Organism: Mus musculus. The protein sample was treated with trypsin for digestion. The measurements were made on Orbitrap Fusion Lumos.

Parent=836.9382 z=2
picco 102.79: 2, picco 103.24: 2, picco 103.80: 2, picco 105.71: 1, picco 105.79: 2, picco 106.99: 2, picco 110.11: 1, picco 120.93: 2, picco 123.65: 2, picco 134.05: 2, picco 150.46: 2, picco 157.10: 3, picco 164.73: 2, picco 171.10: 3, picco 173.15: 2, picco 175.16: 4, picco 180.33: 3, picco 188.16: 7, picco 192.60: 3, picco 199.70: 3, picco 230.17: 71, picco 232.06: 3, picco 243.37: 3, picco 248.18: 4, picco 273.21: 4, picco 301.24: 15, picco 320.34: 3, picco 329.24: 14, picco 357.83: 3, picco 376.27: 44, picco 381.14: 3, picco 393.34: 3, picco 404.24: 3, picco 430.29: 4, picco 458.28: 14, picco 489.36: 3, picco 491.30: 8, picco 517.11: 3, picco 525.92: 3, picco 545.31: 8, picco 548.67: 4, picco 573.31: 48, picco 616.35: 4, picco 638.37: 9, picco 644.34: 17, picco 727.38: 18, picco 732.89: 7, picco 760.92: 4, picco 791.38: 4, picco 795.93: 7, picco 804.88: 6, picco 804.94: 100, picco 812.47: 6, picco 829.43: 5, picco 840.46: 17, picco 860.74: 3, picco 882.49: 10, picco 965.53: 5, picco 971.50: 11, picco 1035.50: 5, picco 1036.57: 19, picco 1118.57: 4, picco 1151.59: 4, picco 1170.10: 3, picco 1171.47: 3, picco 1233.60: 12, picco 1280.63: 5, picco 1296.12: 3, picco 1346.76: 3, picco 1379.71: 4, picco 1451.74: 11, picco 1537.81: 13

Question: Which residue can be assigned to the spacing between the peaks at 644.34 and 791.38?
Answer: It works out to 147.04, which fits methionine (M) with oxidation (residue mass 147.04).

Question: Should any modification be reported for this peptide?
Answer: Yes, it carries a TMT 6/10/11-plex tag on the N-terminus, oxidation on M5 and a TMT 6/10/11-plex tag on K10.

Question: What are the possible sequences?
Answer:
1. (+229.16)-VEDAM(+15.99)LMFDK(+229.16), probability 0.99

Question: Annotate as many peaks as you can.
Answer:
| m/z | ion |
|---|---|
| 230.17 | whole tag |
| 301.24 | a1 |
| 329.24 | b1 |
| 376.27 | y1 |
| 430.29 | a2 |
| 458.28 | b2 |
| 491.30 | y2 |
| 545.31 | a3 |
| 573.31 | b3 |
| 616.35 | a4 |
| 638.37 | y3 |
| 644.34 | b4 |
| 727.38 | b5-CH4SO |
| 791.38 | b5 |
| 804.94 | precursor-CH4SO++ |
| 840.46 | b6-CH4SO |
| 882.49 | y5 |
| 965.53 | y6-CH4SO |
| 971.50 | b7-CH4SO |
| 1035.50 | b7 |
| 1036.57 | y7-CH4SO |
| 1118.57 | b8-CH4SO |
| 1151.59 | y8-CH4SO |
| 1233.60 | b9-CH4SO |
| 1280.63 | y9-CH4SO |

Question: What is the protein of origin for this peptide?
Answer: RNA-binding protein Musashi homolog 2 (Msi2, Q920Q6), residues 136 to 145; it is shared, with other genes numbering 1.